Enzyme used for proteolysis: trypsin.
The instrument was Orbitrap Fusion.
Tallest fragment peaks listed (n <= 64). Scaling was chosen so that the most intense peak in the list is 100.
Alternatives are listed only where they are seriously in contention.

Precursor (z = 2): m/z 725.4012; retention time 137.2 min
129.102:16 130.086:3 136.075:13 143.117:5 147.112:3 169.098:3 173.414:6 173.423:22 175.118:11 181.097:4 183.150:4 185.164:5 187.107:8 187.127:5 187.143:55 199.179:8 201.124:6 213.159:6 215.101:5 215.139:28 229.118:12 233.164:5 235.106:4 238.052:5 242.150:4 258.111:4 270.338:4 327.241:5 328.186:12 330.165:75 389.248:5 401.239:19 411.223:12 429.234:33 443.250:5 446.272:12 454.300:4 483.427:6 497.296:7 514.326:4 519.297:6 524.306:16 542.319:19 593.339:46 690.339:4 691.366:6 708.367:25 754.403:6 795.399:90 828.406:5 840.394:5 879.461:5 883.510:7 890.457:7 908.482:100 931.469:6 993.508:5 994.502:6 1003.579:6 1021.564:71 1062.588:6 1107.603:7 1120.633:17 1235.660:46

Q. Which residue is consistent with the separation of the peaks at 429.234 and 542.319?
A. The interval measures 113.085 and matches leucine or isoleucine (L/I), residue mass 113.084.

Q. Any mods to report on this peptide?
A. No, none to report.

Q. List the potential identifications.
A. TLDVLLSDFGTIR
Probability correct: 99%

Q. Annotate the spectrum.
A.
| m/z | ion |
|---|---|
| 175.118 | y(1) |
| 389.248 | y(3) |
| 446.272 | y(4) |
| 593.339 | y(5) |
| 708.367 | y(6) |
| 795.399 | y(7) |
| 908.482 | y(8) |
| 1021.564 | y(9) |
| 1120.633 | y(10) |
| 1235.660 | y(11) |
| 215.139 | b(2) |
| 330.165 | b(3) |
| 429.234 | b(4) |
| 542.319 | b(5) |
| 411.223 | b(4)-H2O |
| 524.306 | b(5)-H2O |
| 187.143 | a(2) |
| 401.239 | a(4) |
| 514.326 | a(5) |
| 185.164 | internal VL-CO |
| 187.107 | internal DV-CO |
| 201.124 | internal LS |
| 213.159 | internal VL |
| 215.101 | internal DV |
| 229.118 | internal LD |
| 328.186 | internal LDV |

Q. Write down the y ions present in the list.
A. y1, y3, y4, y5, y6, y7, y8, y9, y10 and y11.

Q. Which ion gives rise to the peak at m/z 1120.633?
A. The ion at m/z 1120.633 is y(10), corresponding to the last 10 residues (VLLSDFGTIR), charge 1+.

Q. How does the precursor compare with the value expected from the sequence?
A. The error is +0.2 ppm, given a calculated m/z of 725.4010.

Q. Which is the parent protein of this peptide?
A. Ribosome-recycling factor (frr, A0A3E2VGI4, Enterocloster citroniae), residues 14 to 26; the same sequence is also encoded elsewhere (other genes: 1).